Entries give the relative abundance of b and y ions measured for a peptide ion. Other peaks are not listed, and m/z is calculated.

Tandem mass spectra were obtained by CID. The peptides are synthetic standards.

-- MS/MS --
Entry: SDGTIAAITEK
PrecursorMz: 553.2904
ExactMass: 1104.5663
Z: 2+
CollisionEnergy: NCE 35
mz,Relative intensity,label
203.07,87,b2+
260.09,33,b3+
276.16,54,y2+
361.14,163,b4+
373.23,22,y7++
377.20,370,y3+
423.75,22,y8++
452.26,65,y9++
474.22,239,b5+
490.29,250,y4+
509.77,76,y10++
545.26,696,b6+
561.32,337,y5+
616.29,76,b7+
632.36,1000,y6+
729.38,163,b8+
745.45,630,y7+
830.43,43,b9+
846.49,54,y8+
903.51,293,y9+
959.47,33,b10+

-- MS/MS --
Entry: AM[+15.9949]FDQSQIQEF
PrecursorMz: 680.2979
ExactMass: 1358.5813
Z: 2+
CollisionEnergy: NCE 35
mz,Relative intensity,label
219.08,19,b2+
295.13,222,y2+
366.15,204,b3+
423.19,444,y3+
481.18,111,b4+
536.27,556,y4+
609.23,1000,b5+
664.33,481,y5+
696.27,204,b6+
751.36,759,y6+
824.32,667,b7+
879.42,74,y7+
937.41,852,b8+
994.45,222,y8+
1065.47,630,b9+
1194.51,222,b10+

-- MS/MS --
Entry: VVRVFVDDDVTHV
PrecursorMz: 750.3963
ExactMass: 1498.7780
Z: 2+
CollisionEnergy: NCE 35
mz,Relative intensity,label
255.15,120,y2+
355.25,20,b3+
356.19,80,y3+
454.31,70,b4+
455.26,60,y4+
465.76,20,b8++
523.27,20,b9++
570.29,100,y5+
572.80,70,b10++
573.28,20,y10++
601.38,10,b5+
623.33,30,b11++
651.33,70,y11++
685.32,110,y6+
691.86,1000,b12++
700.45,340,b6+
800.34,20,y7+
815.48,200,b7+
899.41,20,y8+
930.50,170,b8+
1045.53,210,b9+
1046.48,110,y9+
1144.60,190,b10+
1145.55,120,y10+
1245.65,320,b11+